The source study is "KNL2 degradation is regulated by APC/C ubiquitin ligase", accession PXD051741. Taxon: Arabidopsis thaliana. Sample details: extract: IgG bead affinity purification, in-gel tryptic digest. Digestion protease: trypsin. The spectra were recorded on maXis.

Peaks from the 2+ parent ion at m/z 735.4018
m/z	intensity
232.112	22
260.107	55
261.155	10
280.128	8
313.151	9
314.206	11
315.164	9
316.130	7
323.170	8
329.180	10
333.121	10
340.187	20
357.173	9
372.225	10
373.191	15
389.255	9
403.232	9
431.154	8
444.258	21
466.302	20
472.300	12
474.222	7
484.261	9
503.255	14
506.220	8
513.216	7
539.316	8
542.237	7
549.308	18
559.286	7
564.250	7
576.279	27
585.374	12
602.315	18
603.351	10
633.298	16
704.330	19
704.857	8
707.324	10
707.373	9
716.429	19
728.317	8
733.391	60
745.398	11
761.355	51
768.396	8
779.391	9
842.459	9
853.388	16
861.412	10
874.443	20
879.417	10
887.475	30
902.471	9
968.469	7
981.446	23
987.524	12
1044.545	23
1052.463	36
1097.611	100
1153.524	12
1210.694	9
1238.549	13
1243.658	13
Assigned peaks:
y5 585.374
y6 +C(+57.02) 745.398
y8 +AA 887.475
y10 +PL 1097.611
y10^2 549.308
y11 +I 1210.694
b2 +C(+57.02)V 260.107
b3 +I 373.191
a2 232.112
Candidates:
1. C(+57.02)VIPLAAC(+57.02)ISPIR: strong, 90%
Precursor error: -0.3 ppm | Share of listed intensity explained: 26% | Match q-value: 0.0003